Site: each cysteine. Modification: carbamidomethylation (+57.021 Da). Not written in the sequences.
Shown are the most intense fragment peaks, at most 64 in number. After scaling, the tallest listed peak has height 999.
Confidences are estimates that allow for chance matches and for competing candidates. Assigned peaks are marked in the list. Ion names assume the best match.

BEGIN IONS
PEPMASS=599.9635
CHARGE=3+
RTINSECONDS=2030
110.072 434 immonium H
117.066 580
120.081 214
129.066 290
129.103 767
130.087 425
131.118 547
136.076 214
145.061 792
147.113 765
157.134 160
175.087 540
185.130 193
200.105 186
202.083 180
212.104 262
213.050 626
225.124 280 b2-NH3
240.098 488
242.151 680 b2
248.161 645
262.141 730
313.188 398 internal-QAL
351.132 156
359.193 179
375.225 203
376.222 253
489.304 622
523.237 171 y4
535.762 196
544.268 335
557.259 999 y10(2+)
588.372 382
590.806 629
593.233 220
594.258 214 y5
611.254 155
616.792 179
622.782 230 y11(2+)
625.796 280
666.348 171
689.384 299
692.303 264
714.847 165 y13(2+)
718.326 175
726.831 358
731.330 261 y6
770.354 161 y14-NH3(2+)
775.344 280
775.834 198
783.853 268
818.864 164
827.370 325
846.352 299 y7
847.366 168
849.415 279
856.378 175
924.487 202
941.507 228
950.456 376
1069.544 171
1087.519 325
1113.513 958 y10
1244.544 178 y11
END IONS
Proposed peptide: LQQALMPAVDHATCSR - 99%
Precursor error: +1.4 ppm
Share of listed intensity explained: 24%
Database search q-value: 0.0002
Precursor neutral mass: 1796.869 Da
Residues the ladder does not order: L1-Q2, A4-L5, P7-V9, T13-R16

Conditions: Sampled organism(s): Danio rerio. Digestion: trypsin. Note that the data were acquired on Q Exactive HF with HCD fragmentation.